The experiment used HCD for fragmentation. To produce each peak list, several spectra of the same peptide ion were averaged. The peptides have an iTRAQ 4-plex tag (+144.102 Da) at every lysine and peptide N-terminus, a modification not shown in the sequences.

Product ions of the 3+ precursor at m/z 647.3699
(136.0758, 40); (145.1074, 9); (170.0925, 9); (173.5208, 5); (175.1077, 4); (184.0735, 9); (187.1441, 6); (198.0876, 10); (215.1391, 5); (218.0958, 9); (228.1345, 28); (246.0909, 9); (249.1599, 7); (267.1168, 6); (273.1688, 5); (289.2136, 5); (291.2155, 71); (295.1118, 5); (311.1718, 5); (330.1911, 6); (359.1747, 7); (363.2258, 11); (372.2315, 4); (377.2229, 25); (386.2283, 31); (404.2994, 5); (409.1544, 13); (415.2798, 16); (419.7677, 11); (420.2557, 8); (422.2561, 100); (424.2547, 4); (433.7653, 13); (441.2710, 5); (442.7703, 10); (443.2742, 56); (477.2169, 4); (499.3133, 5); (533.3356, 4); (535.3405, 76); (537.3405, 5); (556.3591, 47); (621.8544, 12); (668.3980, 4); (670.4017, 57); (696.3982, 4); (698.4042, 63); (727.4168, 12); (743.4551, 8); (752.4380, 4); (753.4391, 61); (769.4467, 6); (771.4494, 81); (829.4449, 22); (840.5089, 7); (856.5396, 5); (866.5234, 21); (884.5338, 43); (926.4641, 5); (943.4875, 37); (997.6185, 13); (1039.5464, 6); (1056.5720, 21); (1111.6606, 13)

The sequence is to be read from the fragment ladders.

The precursor m/z of 647.3699 at charge 3+ translates to a neutral mass of 1939.088 Da.

Series: y; read from: C-terminus; start: water plus a proton (19.018):
y1 291.2155: +272.1977 = K(+144.10)
y2 422.2561: +131.0406 = M
y3 535.3405: +113.0844 = L/I
y4 698.4042: +163.0637 = Y
y5 829.4449: +131.0407 = M
y6 943.4875: +114.0426 = N
y7 1056.5720: +113.0845 = L/I
Spacing between the final y ion and MH+: 883.52 = an unresolved gap

b series, read from the N-terminus, starting from a proton (1.007):
b1 273.1688: +272.1615 = Q with the terminal +144.10
b2 330.1911: +57.0223 = G
b3 443.2742: +113.0831 = L/I
b4 556.3591: +113.0849 = L/I
b5 670.4017: +114.0426 = N
b6 771.4494: +101.0477 = T
b7 884.5338: +113.0844 = L/I
b8 997.6185: +113.0847 = L/I
b9 1111.6606: +114.0421 = N

With a calculated mass of 1939.088 Da, QGIINTIINMYLMK is the matched peptide. Note that the steps do not separate L from I.

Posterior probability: 0.99
What each peak is: immonium Y at 136.0758, intact tag at 145.1074, int(TI-CO) at 187.1441, int(TI) at 215.1391, int(NM-CO) at 218.0958, int(IN) at 228.1345, int(NM) at 246.0909, int(MY-CO) at 267.1168, b1 at 273.1688, y1 at 291.2155, int(MY) at 295.1118, b2 at 330.1911, int(INM) at 359.1747, int(NMY) at 409.1544, a3 at 415.2798, y2 at 422.2561, b3 at 443.2742, y3 at 535.3405, b4 at 556.3591, b5 at 670.4017, y4 at 698.4042, a6 at 743.4551, b6-H2O at 753.4391, b6 at 771.4494, y5 at 829.4449, a7 at 856.5396, b7-H2O at 866.5234, b7 at 884.5338, y6-NH3 at 926.4641, y6 at 943.4875, b8 at 997.6185, y7-NH3 at 1039.5464, y7 at 1056.5720, b9 at 1111.6606